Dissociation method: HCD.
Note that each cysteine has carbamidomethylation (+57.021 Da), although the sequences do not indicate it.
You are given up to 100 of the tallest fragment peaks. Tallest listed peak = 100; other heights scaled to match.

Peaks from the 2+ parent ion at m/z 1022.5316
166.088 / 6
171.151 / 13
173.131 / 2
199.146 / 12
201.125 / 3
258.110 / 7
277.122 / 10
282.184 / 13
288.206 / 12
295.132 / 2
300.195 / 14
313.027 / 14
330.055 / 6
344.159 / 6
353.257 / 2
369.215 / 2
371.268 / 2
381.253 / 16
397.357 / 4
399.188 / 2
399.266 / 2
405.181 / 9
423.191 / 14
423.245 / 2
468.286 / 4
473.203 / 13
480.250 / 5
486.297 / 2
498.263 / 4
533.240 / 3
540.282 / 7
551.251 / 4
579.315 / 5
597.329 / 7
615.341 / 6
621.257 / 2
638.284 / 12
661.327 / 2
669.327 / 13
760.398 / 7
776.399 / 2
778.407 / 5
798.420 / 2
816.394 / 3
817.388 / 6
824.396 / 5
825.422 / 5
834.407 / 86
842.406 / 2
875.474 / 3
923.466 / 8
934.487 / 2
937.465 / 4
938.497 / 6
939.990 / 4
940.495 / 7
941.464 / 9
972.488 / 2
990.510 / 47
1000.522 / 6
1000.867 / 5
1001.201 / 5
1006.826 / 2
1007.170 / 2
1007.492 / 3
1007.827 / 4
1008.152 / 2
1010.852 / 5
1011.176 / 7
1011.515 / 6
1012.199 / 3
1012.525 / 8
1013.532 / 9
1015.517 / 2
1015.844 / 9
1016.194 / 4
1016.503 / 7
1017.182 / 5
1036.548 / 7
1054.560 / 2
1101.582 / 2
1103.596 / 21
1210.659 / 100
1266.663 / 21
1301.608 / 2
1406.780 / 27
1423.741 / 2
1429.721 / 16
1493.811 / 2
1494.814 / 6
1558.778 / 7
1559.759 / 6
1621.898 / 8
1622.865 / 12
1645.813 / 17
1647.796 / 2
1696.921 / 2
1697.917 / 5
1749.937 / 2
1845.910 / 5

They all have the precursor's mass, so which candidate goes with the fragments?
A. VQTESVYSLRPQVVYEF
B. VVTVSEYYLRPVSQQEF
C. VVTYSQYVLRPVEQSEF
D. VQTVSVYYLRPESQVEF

Candidate B.

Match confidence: secure, 99%
What each peak is:
- y1, 166.088
- a2, 171.151
- internal-VT-CO, 173.131
- b2, 199.146
- internal-VT, 201.125
- internal-QE, 258.110
- y2-H2O, 277.122
- b3-H2O, 282.184
- y2, 295.132
- b3, 300.195
- internal-SQQ, 344.159
- a4, 371.268
- b4-H2O, 381.253
- b4, 399.266
- y3-H2O, 405.181
- y3, 423.191
- b5-H2O, 468.286
- internal-SQQE, 473.203
- b5, 486.297
- y4-H2O, 533.240
- internal-PVSQQ, 540.282
- y4, 551.251
- b6-H2O, 597.329
- b6, 615.341
- y5-NH3, 621.257
- y5, 638.284
- internal-PVSQQE, 669.327
- b7-H2O, 760.398
- b7, 778.407
- y7-H2O, 816.394
- y7-NH3, 817.388
- y7, 834.407
- b15 2+, 875.474
- y15 2+, 923.466
- b16 2+, 939.990
- b16 2+ isotope, 940.495
- b8, 941.464
- y8, 990.510
- prec-H2O 2+, 1013.532
- b9-H2O, 1036.548
- b9, 1054.560
- y9, 1103.596
- b10, 1210.659
- y10, 1266.663
- b12, 1406.780
- y11, 1429.721
- b13, 1493.811
- y12, 1558.778
- y13, 1645.813
- b15, 1749.937
- y15, 1845.910